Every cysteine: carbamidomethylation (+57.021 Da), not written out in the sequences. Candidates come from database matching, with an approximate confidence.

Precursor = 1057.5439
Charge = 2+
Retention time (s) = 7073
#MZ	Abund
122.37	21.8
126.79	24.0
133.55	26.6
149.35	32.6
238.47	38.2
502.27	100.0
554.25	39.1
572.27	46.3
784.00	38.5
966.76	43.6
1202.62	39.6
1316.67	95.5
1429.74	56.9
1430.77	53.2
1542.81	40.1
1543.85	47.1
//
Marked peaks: y4 (502.27) | y9 (1202.62) | y10 +N (1316.67) | y11 +I (1429.74) | y12 +L (1542.81) | b5 (572.27) | b5-H2O (554.25)
Interpretation: DNTQLLINQLW[+31.9898]QLPTER
Confidence: 35%
Other candidates: n/a
Neutral mass: 2113.073 Da

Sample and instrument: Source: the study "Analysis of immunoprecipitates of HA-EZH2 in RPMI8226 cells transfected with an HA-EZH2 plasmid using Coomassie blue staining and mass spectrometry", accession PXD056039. Source species: Homo sapiens. The sample: strain: RPMI8226; material: myeloma cell line immunoprecipitate; genotype: transfected with HA-EZH2 plasmid; treatment: anti-HA immunoprecipitation (bait HA-EZH2); extract: anti-HA immunoprecipitate, SDS-PAGE gel band, trypsin digest. The protein sample was treated with trypsin for digestion. Fragmentation: HCD; instrument: LTQ Orbitrap.